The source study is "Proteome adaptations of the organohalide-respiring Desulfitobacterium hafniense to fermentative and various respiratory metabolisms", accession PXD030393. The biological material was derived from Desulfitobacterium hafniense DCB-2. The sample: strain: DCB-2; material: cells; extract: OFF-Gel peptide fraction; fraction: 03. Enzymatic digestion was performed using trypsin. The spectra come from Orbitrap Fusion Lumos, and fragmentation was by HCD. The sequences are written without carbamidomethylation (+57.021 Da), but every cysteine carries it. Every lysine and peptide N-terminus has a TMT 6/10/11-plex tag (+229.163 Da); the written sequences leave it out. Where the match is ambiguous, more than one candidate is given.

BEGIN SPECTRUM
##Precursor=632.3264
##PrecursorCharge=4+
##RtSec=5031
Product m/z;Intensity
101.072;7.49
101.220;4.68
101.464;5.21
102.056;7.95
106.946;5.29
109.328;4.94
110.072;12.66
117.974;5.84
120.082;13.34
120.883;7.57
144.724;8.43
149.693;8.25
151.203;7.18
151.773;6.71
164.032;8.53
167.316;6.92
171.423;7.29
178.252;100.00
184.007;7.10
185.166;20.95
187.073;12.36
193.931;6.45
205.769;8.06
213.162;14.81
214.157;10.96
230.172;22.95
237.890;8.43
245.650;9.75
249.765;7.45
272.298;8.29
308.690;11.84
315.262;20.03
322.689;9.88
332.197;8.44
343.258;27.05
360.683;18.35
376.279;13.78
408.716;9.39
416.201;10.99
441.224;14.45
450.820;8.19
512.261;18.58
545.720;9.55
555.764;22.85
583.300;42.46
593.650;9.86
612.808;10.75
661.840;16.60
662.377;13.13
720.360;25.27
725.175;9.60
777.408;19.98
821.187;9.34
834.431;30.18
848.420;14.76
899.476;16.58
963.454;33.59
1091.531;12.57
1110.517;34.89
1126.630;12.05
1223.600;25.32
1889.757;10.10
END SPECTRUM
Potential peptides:
1) IM(ox)ATDGEQLVIFDQHAAHER (0.99)
Theoretical neutral mass: 2525.2536 Da
Precursor mass error: +9.1 ppm
Matched intensity: 55%
Backbone bonds with an ion: 13 of 19
Species: Desulfitobacterium hafniense
Peak annotations:
101.072  imm Q
102.056  imm E
110.072  imm H
120.082  imm F
171.423  y4^3+
185.166  internal-LV-CO
187.073  internal-GE
213.162  internal-LV
230.172  cleaved tag
315.262  a1
343.258  b1
360.683  y6^2+
416.201  y7-NH3^2+
441.224  y3
512.261  y4
555.764  y9^2+
583.300  y5
661.840  y11^2+
662.377  b4
720.360  y6
777.408  b5
834.431  b6
848.420  y7
899.476  b7-CH4SO
1091.531  b8
1110.517  y9
1223.600  y10